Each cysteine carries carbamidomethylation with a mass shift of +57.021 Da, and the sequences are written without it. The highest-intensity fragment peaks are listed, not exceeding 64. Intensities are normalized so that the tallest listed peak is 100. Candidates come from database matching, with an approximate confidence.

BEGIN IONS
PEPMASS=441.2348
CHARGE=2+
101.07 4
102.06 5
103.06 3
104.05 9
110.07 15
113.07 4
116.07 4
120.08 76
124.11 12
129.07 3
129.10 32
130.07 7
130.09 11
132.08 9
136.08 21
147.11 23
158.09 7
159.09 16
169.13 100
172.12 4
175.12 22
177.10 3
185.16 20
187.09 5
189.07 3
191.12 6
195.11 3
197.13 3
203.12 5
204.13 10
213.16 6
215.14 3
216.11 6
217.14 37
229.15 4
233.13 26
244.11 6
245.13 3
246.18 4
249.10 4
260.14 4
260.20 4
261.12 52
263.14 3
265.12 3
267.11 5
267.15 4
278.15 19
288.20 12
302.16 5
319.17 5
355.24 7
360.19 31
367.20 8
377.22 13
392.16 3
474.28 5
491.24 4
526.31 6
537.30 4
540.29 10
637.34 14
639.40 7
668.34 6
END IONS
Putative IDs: {"LMPYVMK": "high, 95%"}
Calculated monoisotopic mass: 880.4551 Da; Error: -0.0 ppm; Intensity explained: 37%; Protein: Cullin binding protein CanA (NCU08875, V5IKW9); Protein positions: 1152-1158; Species: Neurospora crassa; Observed mass: 880.455 Da
Explained peaks: 261.12 y2-NH3, 217.14 a2, 129.10 y1-H2O, 360.19 y3-NH3, 147.11 y1, 136.08 immonium Y, 278.15 y2, 637.34 y5, 377.22 y3, 130.09 y1-NH3, 540.29 y4, 104.05 immonium M, 319.17 y5 2+, 260.14 y2-H2O, 491.24 int MPYV, 392.16 int MPY, 245.13 b2

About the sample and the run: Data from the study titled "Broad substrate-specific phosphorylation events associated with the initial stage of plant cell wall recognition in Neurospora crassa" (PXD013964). The sample comes from Neurospora crassa. Sample conditions: strain: FGSC 2489; genotype: wild type; medium: Vogel's salts, pre-grown on 2% sucrose; treatment: cellobiose; dose: 0.5%; time: 2 minute. The peptides result from digestion with trypsin. The instrument in this experiment was Q Exactive.